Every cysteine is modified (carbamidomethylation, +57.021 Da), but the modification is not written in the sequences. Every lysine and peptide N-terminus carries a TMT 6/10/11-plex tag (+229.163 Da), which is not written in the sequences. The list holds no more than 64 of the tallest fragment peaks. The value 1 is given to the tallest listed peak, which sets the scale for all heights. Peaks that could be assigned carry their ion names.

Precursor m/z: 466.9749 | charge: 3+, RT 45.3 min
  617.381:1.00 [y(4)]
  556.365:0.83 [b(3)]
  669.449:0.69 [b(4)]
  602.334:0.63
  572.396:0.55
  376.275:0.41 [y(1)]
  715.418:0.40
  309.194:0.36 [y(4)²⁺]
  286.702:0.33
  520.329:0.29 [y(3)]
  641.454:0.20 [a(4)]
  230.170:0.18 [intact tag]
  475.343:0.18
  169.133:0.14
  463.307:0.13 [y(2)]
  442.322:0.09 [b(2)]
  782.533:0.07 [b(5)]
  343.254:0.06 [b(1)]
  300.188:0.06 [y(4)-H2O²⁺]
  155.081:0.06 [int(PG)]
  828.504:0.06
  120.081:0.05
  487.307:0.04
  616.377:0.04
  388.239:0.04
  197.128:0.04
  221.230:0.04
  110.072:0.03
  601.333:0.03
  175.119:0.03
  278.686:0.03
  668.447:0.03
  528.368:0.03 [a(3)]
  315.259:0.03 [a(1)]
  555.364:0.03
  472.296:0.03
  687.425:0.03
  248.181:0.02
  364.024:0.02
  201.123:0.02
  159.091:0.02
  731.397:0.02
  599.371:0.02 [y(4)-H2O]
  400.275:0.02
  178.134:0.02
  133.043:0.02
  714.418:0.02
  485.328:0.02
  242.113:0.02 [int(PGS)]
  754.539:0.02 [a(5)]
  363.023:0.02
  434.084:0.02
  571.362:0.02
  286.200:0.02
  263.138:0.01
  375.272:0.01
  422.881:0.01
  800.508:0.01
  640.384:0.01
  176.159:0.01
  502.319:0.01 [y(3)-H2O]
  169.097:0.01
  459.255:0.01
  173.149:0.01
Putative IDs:
1) LVNIIPGSK (confidence 0.99)
Modified residues: only the fixed ones
Elemental formula: C59[13C]8H117N13[15N]2O16
Monoisotopic mass: 1397.9012 Da
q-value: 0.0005
Residues whose order the peaks leave open: none

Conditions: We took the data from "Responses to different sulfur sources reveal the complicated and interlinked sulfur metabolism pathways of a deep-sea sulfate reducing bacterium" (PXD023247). The material is from Oceanidesulfovibrio marinus. Sample conditions: run type: fraction series; strain: CS1; material: cells. Protease: trypsin. The spectra come from Q Exactive Plus, and fragmentation was by HCD.